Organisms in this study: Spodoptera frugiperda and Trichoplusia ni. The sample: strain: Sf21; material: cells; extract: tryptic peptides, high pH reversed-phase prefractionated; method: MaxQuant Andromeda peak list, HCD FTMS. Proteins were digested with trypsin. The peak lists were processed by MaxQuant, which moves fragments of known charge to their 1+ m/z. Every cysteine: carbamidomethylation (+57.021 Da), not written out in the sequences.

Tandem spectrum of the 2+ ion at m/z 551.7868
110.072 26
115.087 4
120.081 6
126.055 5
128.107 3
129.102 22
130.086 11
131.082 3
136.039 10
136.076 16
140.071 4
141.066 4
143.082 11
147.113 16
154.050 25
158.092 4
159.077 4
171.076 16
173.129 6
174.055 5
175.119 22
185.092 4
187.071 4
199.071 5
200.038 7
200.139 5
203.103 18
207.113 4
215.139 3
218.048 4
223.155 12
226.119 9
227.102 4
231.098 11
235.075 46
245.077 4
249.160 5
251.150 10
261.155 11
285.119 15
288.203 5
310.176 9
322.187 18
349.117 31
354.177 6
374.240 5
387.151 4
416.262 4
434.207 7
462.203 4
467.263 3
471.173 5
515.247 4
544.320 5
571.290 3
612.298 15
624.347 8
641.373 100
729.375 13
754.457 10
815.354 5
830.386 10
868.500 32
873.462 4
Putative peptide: SM[+15.9949]NLPQQLR, 99%
Formula: C45H79N15O15S | Monoisotopic mass: 1101.5601 Da | Bond coverage: 7 of 8 | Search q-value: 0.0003
Assigned peaks:
110.072 26 none
115.087 4 none
120.081 6 none
126.055 5 none
128.107 3 none
129.102 22 none
130.086 11 none
131.082 3 none
136.039 10 none
136.076 16 none
140.071 4 none
141.066 4 none
143.082 11 none
147.113 16 none
154.050 25 none
158.092 4 y1-NH3
159.077 4 none
171.076 16 b2-CH4SO
173.129 6 none
174.055 5 none
175.119 22 y1
185.092 4 none
187.071 4 none
199.071 5 none
200.038 7 none
200.139 5 none
203.103 18 none
207.113 4 none
215.139 3 none
218.048 4 none
223.155 12 none
226.119 9 none
227.102 4 none
231.098 11 none
235.075 46 b2
245.077 4 none
249.160 5 none
251.150 10 none
261.155 11 none
285.119 15 b3-CH4SO
288.203 5 y2
310.176 9 none
322.187 18 none
349.117 31 b3
354.177 6 internal PQQ
374.240 5 none
387.151 4 none
416.262 4 y3
434.207 7 a4
462.203 4 b4
467.263 3 internal LPQQ
471.173 5 none
515.247 4 none
544.320 5 y4
571.290 3 none
612.298 15 none
624.347 8 y5-NH3
641.373 100 y5
729.375 13 none
754.457 10 y6
815.354 5 none
830.386 10 none
868.500 32 y7
873.462 4 none